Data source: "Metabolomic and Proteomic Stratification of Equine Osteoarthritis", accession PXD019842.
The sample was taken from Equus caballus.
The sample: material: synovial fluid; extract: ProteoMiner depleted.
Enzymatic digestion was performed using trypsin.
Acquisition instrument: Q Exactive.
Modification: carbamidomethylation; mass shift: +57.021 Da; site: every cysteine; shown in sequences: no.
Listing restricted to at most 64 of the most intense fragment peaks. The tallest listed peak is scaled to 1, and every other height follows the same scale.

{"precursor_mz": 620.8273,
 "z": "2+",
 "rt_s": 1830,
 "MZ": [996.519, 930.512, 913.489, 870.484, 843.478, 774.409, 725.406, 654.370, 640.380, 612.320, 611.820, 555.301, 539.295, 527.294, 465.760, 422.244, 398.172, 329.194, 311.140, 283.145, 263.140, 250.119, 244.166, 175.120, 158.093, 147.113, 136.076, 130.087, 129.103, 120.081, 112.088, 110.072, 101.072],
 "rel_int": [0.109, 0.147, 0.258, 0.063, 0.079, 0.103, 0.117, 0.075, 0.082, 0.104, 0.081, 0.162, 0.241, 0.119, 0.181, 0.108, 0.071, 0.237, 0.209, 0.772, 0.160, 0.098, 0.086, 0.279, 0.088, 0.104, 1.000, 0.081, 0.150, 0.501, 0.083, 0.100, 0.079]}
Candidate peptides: {"YFSTAVSRPGR": "99%"}
Elemental formula: C55H85N17O16
Precursor mass error: +3.2 ppm
Bonds covered: 5 of 10
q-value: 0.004
Neutral mass: 1239.640 Da
Order taken from the database: T4-R8, P9-G10
Labelled peaks: {"imm. Y": 136.08, "a2": 283.15, "imm. F": 120.08, "y1": 175.12, "y9-NH3": 913.49, "y10++": 539.30, "y3": 329.19, "b2": 311.14, "y9++": 465.76, "y5-NH3": 555.30, "y9": 930.51, "y7-NH3": 725.41, "y8++": 422.24, "precursor-H2O++ 13C": 612.32, "y1-NH3": 158.09, "imm. R-NH3": 112.09, "precursor-H2O++": 611.82, "y8": 843.48, "y6-NH3": 654.37, "b3": 398.17}